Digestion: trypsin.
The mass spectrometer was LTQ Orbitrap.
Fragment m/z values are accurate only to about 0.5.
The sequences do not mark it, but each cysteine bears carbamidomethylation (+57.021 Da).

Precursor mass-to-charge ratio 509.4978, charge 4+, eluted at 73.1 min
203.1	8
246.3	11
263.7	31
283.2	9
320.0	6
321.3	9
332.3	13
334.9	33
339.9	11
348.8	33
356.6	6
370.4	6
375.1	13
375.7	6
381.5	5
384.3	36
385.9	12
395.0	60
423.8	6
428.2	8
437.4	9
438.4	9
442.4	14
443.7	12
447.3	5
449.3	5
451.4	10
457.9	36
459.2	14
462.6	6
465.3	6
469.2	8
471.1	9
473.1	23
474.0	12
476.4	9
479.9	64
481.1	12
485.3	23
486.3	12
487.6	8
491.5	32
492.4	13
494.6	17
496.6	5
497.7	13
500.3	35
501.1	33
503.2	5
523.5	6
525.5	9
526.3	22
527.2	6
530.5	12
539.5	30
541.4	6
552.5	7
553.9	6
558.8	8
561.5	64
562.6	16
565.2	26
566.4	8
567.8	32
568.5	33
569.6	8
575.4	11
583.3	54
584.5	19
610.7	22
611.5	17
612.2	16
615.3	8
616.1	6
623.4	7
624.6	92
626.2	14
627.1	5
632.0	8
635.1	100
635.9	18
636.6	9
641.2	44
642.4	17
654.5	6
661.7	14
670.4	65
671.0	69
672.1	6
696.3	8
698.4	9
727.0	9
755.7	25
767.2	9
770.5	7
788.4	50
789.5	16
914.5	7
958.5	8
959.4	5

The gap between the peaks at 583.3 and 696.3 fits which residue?
The two peaks differ by 113.0; this matches leucine or isoleucine (L/I), residue mass 113.1.

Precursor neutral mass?
Subtract 1.00728 from the m/z and multiply the result by 4: 2033.962 Da.

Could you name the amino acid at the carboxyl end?
Lysine, i.e. K.

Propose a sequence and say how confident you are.
* SDKDHIAFYGIFDGHGGAK | firm, 99%

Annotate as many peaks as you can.
203.1 = b2; 263.7 = y6^2+; 321.3 = y7^2+; 332.3 = y4; 348.8 = b6^2+; 384.3 = b7^2+; 395.0 = y8^2+; 428.2 = b4-H2O; 451.4 = y9^2+; 457.9 = b8^2+; 469.2 = y5; 479.9 = y10^2+; 526.3 = y6; 527.2 = y6 isotope; 539.5 = b9^2+; 561.5 = y11^2+; 565.2 = b5-H2O; 566.4 = b5-H2O isotope; 567.8 = b10^2+; 583.3 = b5; 584.5 = b5 isotope; 624.6 = b11^2+; 635.1 = y12^2+; 641.2 = y7; 642.4 = y7 isotope; 670.4 = y13^2+; 696.3 = b6; 727.0 = y14^2+; 755.7 = b13^2+; 767.2 = b7; 770.5 = y8-H2O; 788.4 = y8; 789.5 = y8 isotope; 914.5 = b8; 958.5 = y10; 959.4 = y10 isotope

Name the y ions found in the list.
y4, y5, y6, y7, y8, y9, y10, y11, y12, y13 and y14.

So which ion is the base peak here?
That's y12^2+ at m/z 635.1, in other words the last 12 residues (FYGIFDGHGGAK), charge 2+.

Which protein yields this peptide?
Protein phosphatase 2C homolog 2 (PTC2, P39966), residues 50 to 68.